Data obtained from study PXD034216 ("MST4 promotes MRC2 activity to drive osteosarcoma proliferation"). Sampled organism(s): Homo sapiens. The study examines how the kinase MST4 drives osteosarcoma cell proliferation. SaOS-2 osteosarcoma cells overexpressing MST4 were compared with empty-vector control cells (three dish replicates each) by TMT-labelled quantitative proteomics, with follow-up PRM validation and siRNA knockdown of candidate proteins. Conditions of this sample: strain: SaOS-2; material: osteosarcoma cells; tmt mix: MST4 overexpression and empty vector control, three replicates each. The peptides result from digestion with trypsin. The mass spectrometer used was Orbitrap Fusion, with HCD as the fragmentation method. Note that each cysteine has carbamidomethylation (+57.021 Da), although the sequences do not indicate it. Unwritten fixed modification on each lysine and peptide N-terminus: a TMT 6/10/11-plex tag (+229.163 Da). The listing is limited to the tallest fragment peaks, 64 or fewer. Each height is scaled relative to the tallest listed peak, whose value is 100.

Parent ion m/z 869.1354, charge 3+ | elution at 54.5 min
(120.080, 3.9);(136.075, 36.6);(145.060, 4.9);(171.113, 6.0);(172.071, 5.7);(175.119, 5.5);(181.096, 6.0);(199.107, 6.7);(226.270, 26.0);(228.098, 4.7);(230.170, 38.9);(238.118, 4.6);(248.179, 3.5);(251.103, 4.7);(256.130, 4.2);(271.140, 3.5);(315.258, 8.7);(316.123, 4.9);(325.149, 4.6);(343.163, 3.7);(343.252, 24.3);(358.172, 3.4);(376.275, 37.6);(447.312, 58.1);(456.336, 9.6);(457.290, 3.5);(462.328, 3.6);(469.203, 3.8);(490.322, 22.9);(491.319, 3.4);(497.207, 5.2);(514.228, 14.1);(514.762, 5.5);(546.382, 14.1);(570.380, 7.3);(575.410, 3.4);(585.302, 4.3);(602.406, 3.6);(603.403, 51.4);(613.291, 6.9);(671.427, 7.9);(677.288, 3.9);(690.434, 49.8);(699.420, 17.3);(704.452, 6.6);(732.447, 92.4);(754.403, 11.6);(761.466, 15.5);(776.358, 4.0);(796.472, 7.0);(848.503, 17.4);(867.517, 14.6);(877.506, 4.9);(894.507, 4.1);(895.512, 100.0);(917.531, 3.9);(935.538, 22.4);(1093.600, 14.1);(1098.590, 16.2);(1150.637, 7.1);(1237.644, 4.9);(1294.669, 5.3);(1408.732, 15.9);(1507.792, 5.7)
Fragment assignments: 895.512 (b5) | 732.447 (b4) | 447.312 (y2) | 603.403 (b3) | 690.434 (y5) | 230.170 (whole tag) | 376.275 (y1) | 136.075 (Y immonium) | 343.252 (b1) | 490.322 (b2) | 935.538 (y8) | 848.503 (y7) | 1098.590 (y9) | 1408.732 (b11) | 761.466 (y6) | 867.517 (a5) | 1093.600 (b7) | 514.228 (int. PTGSGN) | 546.382 (y3) | 315.258 (a1) | 1150.637 (b8) | 199.107 (int. PT) | 704.452 (a4) | 171.113 (int. VA) | 181.096 (int. PT-H2O) | 172.071 (int. GN) | 1507.792 (b12) | 1294.669 (b10) | 877.506 (b5-H2O) | 316.123 (int. GSGN) | 145.060 (int. GS) | 1237.644 (b9) | 251.103 (int. YS) | 238.118 (int. PTG-H2O) | 256.130 (int. PTG) | 917.531 (y8-H2O) | 120.080 (F immonium) | 343.163 (int. PTGS) | 462.328 (a2) | 271.140 (int. GNV) | 575.410 (a3) | 358.172 (int. SGNV)
ID: LFIEYPTGSGNVYSSASGVAK (near certain)
PTMs: only the fixed ones
Formula: C113[13C]8H187N25[15N]2O36
Monoisotopic mass: 2604.3841 Da
Cleavages seen: 18 of 20
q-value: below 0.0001
Species: Homo sapiens
Measured neutral mass: 2604.384 Da